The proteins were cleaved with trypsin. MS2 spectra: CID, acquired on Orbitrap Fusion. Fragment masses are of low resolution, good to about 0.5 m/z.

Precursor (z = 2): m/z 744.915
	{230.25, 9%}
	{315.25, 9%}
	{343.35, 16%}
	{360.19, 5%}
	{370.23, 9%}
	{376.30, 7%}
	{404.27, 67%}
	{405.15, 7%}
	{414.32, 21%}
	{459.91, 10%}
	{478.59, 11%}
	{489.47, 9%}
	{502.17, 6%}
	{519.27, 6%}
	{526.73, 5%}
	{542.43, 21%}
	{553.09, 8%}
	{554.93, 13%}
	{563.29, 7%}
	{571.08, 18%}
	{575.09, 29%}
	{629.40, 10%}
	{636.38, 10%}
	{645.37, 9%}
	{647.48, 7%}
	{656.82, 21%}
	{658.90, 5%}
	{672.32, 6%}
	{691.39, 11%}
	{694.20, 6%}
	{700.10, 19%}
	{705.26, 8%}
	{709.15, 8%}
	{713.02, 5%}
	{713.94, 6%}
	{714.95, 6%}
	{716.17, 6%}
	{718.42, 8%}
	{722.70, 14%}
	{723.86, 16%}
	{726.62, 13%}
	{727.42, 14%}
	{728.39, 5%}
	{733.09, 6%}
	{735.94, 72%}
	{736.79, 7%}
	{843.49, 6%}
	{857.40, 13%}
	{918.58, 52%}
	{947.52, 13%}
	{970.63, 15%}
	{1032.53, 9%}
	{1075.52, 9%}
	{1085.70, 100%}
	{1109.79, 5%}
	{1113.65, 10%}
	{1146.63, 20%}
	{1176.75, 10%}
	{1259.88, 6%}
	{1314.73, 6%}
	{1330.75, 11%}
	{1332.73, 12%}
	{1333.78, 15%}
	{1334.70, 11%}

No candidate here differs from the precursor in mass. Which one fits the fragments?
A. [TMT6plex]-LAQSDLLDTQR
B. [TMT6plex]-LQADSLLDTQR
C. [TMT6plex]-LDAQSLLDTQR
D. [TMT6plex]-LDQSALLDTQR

Choice A, [TMT6plex]-LAQSDLLDTQR. Matches (b and y ions) = 13 for A, 10 for B, 8 for C and 8 for D.

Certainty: 99%
Annotation:
mz,ion
315.25,a1
343.35,b1
404.27,y3
405.15,y3 13C
414.32,b2
519.27,y4
542.43,b3
629.40,b4
727.42,b5-NH3 or y6-H2O
735.94,p-H2O++
843.49,y7-NH3
857.40,b6
947.52,y8
970.63,b7
1075.52,y9
1085.70,b8
1146.63,y10
1314.73,b10